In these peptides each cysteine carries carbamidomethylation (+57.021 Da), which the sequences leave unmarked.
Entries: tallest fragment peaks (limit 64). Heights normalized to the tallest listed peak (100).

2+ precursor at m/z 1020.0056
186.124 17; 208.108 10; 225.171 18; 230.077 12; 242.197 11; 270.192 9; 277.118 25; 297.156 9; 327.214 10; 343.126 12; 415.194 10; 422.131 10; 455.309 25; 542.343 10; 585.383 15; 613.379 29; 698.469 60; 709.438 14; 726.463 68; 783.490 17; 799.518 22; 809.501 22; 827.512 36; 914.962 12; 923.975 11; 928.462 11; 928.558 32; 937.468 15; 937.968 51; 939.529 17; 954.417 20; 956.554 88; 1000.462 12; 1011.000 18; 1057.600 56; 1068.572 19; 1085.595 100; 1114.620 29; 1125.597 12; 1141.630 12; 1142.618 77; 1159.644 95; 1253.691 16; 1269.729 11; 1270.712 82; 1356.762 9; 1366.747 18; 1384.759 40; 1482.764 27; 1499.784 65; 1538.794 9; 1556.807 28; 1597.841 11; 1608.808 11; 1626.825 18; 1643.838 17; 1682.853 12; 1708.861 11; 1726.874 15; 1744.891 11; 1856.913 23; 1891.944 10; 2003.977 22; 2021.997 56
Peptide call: RIGKSALTEEGKNN[+0.9840]GSTEF [99%]
Protein's organism: Caenorhabditis elegans | Precursor neutral mass: 2037.997 Da | Residues whose order the peaks leave open: R1-I2
Explained peaks: 954.417: y9+ | 270.192: b2+ +RI | 327.214: b3+ +G | 455.309: b4+ +K | 542.343: b5+ +S | 613.379: b6+ +A | 726.463: b7+ +L | 827.512: b8+ +T | 956.554: b9+ +E | 1085.595: b10+ +E | 1142.618: b11+ +G | 1270.712: b12+ +K | 1384.759: b13+ +N | 1499.784: b14+ +N[+0.9840] | 1556.807: b15+ +G | 1643.838: b16+ +S | 1744.891: b17+ +T | 937.468: b18++ +E | 277.118: y2-H2O+ | 709.438: b7-NH3+ | 809.501: b8-H2O+ | 939.529: b9-NH3+ | 1068.572: b10-NH3+ | 1125.597: b11-NH3+ | 1253.691: b12-NH3+ | 1366.747: b13-H2O+ | 1482.764: b14-NH3+ | 1538.794: b15-H2O+ | 1626.825: b16-NH3+ | 1726.874: b17-H2O+ | 1856.913: b18-NH3+ | 928.462: b18-H2O++ | 242.197: a2+ | 585.383: a6+ | 698.469: a7+ | 799.518: a8+ | 928.558: a9+ | 1057.600: a10+ | 1114.620: a11+ | 1356.762: a13+ | 1011.000: precursor-H2O++ | 186.124: int(GK) | 230.077: int(NN[+0.9840]) | 415.194: int(GKNN[+0.9840])

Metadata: Species of origin: Caenorhabditis elegans. The study asks whether the disordered C-terminal domain of the synaptonemal complex protein SYP-4 carries phosphorylation sites that regulate meiotic crossovers in C. elegans. HA-tagged SYP-4 was immunoprecipitated from meiotic nuclei of synchronised young adults (three biological replicates; two trypsin-digested, one chymotrypsin-digested) and analysed for phosphosites. There are no treatment or genotype comparisons. Sample conditions: strain: syp-4::ha(ie29); gfp::cosa-1(meIs8); genotype: HA-tagged SYP-4, GFP-tagged COSA-1; material: meiotic nuclei from germline; time: young adult (48 hours after L1); medium: peptone-enriched nematode growth medium with E. coli OP50; treatment: bait: anti-HA antibody (SYP-4::HA); extract: anti-HA immunoprecipitation, in-gel digestion. Proteolysis: chymotrypsin.